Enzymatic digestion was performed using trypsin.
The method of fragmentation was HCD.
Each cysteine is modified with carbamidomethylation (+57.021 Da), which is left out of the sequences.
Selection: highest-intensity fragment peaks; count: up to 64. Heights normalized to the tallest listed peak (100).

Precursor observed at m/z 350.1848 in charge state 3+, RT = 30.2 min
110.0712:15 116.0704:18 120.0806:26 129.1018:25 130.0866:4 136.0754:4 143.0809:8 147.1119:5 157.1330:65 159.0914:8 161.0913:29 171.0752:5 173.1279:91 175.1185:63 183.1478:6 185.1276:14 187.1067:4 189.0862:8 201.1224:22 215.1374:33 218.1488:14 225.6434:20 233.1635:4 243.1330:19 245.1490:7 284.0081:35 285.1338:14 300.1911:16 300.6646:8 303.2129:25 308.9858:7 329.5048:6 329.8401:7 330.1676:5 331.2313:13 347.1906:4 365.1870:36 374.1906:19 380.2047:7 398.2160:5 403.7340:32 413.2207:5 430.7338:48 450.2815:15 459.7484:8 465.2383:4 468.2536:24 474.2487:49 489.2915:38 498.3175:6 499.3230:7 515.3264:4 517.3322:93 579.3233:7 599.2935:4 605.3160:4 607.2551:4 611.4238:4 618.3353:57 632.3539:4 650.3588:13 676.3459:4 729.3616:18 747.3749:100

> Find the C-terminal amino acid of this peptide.
Arginine, symbol R.

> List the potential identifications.
TSLEEWKR
Confidence: very high
Competing matches: n/a

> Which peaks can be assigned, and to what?
159.0914 = Imm-W | 161.0913 = a2+ | 171.0752 = b2-H2O+ | 173.1279 = internal SL-CO | 175.1185 = y1+ | 189.0862 = b2+ | 201.1224 = internal SL | 215.1374 = internal LE-CO | 243.1330 = internal LE | 245.1490 = y3++ | 300.6646 = y4-H2O++ | 303.2129 = y2+ | 330.1676 = internal SLE | 365.1870 = y5-H2O++ | 374.1906 = y5++ | 430.7338 = y6++ | 474.2487 = y7++ | 489.2915 = y3+ | 618.3353 = y4+ | 729.3616 = y5-H2O+ | 747.3749 = y5+

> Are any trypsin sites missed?
1; cleavage was missed after K7.

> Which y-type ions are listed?
y1, y2, y3, y4, y5, y6 and y7.

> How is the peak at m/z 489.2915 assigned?
Ion: y3+. m/z: 489.2915. Corresponds to the last 3 residues (WKR), charge 1+.

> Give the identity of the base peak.
The peak at m/z 747.3749 comes from y5+, that is, the last 5 residues (EEWKR), charge 1+.